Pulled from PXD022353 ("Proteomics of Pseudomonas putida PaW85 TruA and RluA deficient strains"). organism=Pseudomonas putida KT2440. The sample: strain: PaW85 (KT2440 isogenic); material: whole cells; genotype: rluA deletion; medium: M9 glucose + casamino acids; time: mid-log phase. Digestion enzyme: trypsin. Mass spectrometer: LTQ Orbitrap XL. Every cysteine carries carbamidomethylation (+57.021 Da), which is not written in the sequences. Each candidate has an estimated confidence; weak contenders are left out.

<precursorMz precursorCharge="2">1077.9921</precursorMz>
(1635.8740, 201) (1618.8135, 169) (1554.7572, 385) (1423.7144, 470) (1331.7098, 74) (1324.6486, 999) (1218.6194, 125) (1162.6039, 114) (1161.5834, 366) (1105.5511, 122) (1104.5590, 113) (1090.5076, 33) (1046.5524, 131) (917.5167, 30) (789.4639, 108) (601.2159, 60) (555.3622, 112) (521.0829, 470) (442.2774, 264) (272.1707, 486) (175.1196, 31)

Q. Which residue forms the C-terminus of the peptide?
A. Arginine, R.

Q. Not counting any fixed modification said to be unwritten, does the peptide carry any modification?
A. Negative.

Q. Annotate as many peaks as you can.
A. 175.1196 y1 | 272.1707 y2 | 442.2774 y4 | 555.3622 y5 | 601.2159 b7 | 789.4639 y7 | 917.5167 y8 | 1046.5524 y9 | 1161.5834 y10 | 1324.6486 y11 | 1423.7144 y12 | 1554.7572 y13

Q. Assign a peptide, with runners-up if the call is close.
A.
1) GDADGGQMVYDEQSFLGLPR | near certain, 99%

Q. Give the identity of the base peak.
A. Identity of m/z 1324.6486: y11 - the last 11 residues (YDEQSFLGLPR), charge 1+.

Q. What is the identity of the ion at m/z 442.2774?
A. The peak at m/z 442.2774 is y4: the last 4 residues (GLPR), charge 1+.